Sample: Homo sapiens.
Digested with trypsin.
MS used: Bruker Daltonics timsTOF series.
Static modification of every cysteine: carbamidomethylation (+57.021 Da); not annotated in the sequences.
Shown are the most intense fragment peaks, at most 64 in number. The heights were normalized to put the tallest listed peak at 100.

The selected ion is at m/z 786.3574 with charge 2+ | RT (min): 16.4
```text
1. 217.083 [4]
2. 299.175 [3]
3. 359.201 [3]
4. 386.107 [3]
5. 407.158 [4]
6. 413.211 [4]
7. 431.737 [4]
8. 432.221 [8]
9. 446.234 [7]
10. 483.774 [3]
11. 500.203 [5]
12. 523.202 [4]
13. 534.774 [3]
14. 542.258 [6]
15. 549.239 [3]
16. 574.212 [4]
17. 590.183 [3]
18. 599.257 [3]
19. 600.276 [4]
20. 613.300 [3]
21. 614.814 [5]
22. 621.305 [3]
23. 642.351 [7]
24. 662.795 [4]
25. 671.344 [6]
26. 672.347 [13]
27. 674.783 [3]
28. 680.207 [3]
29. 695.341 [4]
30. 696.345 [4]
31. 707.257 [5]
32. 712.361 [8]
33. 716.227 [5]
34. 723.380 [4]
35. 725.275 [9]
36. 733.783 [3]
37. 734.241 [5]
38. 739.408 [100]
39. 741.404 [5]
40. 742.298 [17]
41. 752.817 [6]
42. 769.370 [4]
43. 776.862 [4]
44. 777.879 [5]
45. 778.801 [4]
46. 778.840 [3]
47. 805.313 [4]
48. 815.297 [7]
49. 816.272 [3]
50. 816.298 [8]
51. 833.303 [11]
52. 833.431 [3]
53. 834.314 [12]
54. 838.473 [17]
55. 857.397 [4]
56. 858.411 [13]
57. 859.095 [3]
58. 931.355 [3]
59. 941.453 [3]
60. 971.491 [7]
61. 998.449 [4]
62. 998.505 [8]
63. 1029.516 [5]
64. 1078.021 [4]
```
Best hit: SEDQNCVPPLQER
Estimated confidence: secure
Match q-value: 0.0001
Taxon: Homo sapiens
Measured neutral mass: 1570.700 Da
Residues whose order the peaks leave open: S1-E2, D3-N5, P9-L10, Q11-R13
Peaks accounted for: b2 217.083, y3 432.221, b5 574.212, y5 642.351, b6-H2O 716.227, b6 734.241, y6 739.408, a7 805.313, b7-H2O 815.297, b7-NH3 816.272, b7 833.303, y7 838.473, y8 998.505
Further peaks fit a co-eluting peptide: ADLNQGIGEPQSPSR/2 at m/z 784.88, with y3 359.201, y4 446.234, b5 542.258, y6 671.344, b7 712.361